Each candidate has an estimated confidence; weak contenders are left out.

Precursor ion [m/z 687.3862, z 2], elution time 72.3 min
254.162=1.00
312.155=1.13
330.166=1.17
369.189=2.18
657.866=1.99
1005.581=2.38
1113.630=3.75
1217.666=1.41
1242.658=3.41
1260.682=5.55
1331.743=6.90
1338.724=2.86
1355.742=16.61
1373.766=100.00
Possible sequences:
1. RPDVGRYLREL: 0.90
Modified residues: none | Monoisotopic mass: 1372.7575 Da | Cleavages seen: 4 of 10 | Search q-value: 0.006 | From protein: Conserved oligomeric Golgi complex subunit 8 (COG8, Q96MW5) | Organism: Homo sapiens
Fragment matches:
mz,ion
254.162,b2
369.189,b3
1005.581,y8
1113.630,b9
1217.666,y10
1373.766,parent

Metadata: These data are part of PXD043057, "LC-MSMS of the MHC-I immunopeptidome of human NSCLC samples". Origin (species): Homo sapiens. Experimental condition: material: lung tumor tissue; clinical group: non-small cell lung carcinoma; extract: MHC class I immunoprecipitation (W6/32), eluted peptides. No protease was added before measurement. Data acquired on orbitrap.